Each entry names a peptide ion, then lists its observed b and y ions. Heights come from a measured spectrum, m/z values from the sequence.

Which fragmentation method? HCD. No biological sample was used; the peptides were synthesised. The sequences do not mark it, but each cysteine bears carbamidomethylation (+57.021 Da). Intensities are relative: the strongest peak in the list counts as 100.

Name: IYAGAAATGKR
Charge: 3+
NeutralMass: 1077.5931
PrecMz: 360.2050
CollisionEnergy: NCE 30
mz_array: [266.664,277.155,302.182,337.701,360.235,366.212,401.730,461.283,483.262,532.320,603.357,674.394,731.416,802.453]
intensity_array: [22,4,34,46,4,7,56,7,20,100,92,69,2,41]
annotation: ["y5^2","b2","y6^2","y7^2","y3","y8^2","y9^2","y4","y10^2","y5","y6","y7","y8","y9"]

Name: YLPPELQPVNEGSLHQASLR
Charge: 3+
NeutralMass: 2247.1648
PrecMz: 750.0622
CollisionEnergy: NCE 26
mz_array: [277.155,704.371,711.390,937.990,938.498,986.516]
intensity_array: [43,43,14,43,29,100]
annotation: ["b2","y13^2","y6","y17^2","b8","y18^2"]

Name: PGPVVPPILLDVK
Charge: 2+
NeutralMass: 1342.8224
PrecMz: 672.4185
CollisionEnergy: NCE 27
mz_array: [147.113,155.081,246.181,252.134,351.203,447.787,450.271,497.321,547.324,587.376,595.381,623.892,797.513,894.566,993.634,1092.703,1098.656,1189.755,1246.777]
intensity_array: [1,4,6,2,24,4,48,1,1,1,19,2,3,100,17,3,4,2,4]
annotation: ["y1","b2","y2","b3","b4","y8^2","b5","y9^2","b6","y5","y11^2","y12^2","y7","y8","y9","y10","b11","y11","y12"]

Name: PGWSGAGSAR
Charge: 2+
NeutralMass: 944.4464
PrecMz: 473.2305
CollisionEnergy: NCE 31
mz_array: [155.081,175.119,246.156,333.188,341.161,390.210,396.193,428.193,461.247,485.214,518.268,556.251,605.300,771.342,791.379,848.401]
intensity_array: [31,8,2,2,19,15,3,13,13,1,62,2,100,2,49,91]
annotation: ["b2","y1","y2","y3","b3","y4","y8^2","b4","y5","b5","y6","b6","y7","b9","y8","y9"]